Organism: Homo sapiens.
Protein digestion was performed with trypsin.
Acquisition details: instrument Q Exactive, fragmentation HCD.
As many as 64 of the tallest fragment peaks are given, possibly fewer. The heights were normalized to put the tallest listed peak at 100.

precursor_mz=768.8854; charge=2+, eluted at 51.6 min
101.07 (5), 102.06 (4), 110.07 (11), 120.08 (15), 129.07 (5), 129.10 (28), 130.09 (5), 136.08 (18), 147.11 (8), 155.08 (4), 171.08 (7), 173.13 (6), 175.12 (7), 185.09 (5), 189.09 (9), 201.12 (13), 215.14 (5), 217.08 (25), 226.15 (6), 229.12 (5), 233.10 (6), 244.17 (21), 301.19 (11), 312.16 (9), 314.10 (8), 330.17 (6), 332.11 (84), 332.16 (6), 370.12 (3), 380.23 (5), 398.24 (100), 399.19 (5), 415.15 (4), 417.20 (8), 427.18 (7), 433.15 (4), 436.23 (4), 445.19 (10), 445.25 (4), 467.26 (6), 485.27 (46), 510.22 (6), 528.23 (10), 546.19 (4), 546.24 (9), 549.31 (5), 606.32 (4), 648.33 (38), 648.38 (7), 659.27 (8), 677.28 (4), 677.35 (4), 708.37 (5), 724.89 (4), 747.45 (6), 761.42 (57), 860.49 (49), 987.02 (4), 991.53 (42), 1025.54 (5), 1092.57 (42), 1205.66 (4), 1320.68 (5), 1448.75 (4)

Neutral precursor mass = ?
Taking the proton mass 1.00728 off the m/z and then multiplying by 2 gives 1535.756 Da.

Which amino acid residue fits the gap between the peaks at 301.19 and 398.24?
The spacing comes out at 97.05. That corresponds to proline (P), residue mass 97.05.

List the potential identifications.
TDDLTMVLYSPGPK, probability 0.99

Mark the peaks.
  129.10 y1-H2O
  130.09 y1-NH3
  136.08 imm Y
  147.11 y1
  155.08 int PG
  185.09 int SP
  189.09 a2
  201.12 int DL-CO
  215.14 int LT
  217.08 b2
  226.15 y2-H2O
  229.12 int DL
  233.10 int TM
  244.17 y2
  301.19 y3
  312.16 int DLT-H2O
  314.10 b3-H2O
  330.17 int DLT
  332.11 b3
  332.16 int TMV
  380.23 y4-H2O
  398.24 y4
  417.20 a4
  427.18 b4-H2O
  445.19 b4
  445.25 int LTMV
  467.26 y5-H2O
  485.27 y5
  528.23 b5-H2O
  546.24 b5
  648.33 y6
  659.27 b6-H2O
  677.28 b6
  761.42 y7
  860.49 y8
  991.53 y9
  1092.57 y10
  1205.66 y11
  1320.68 y12

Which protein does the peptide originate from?
Intermembrane lipid transfer protein VPS13A (VPS13A, Q96RL7), residues 1400 to 1413.

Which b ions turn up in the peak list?
b2, b3, b4, b5 and b6.

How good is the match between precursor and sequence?
A theoretical m/z of 768.8843 puts the error at +1.4 ppm.

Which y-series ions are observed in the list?
y1, y2, y3, y4, y5, y6, y7, y8, y9, y10, y11 and y12.